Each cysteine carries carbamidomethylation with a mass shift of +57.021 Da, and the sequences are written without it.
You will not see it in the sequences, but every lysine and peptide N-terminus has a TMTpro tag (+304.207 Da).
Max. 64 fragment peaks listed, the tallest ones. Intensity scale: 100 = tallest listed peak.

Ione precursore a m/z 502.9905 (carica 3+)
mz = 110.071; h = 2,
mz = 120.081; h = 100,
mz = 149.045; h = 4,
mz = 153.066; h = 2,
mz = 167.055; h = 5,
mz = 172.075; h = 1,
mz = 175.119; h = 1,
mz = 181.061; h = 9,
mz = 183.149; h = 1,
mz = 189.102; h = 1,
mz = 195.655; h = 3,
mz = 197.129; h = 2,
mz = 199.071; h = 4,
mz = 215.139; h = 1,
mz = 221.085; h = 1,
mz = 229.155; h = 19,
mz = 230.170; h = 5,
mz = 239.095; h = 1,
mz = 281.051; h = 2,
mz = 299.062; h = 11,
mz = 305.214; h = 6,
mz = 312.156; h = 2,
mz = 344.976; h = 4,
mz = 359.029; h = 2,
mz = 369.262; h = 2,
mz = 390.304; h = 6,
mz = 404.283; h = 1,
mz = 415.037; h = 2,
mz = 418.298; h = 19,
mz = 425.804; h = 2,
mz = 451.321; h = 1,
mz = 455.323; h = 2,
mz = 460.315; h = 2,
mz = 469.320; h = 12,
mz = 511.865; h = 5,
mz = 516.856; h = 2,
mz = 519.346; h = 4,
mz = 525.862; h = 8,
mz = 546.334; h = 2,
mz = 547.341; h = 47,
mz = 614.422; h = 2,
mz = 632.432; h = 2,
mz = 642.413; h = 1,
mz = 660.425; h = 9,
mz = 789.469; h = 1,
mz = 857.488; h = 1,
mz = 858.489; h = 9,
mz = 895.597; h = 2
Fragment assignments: 229.155: y2; 369.262: b1 2+; 425.804: b2 2+; 469.320: b3 2+; 525.862: b4 2+; 460.315: b3-H2O 2+; 516.856: b4-H2O 2+; 305.214: intact tag
ID: KLSLPMPI, 90%
PTMs: only the fixed ones
Molecular formula: C58[13C]14H125N11[15N]4O16S
Error: -0.3 ppm
Organism: Homo sapiens
Precursor neutral mass: 1505.950 Da

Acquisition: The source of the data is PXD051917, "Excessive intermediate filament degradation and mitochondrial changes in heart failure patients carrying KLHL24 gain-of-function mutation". Source species: Homo sapiens. Proteins were proteolysed with trypsin. The peptide ions were fragmented by HCD; the mass spectrometer was Orbitrap Exploris 480.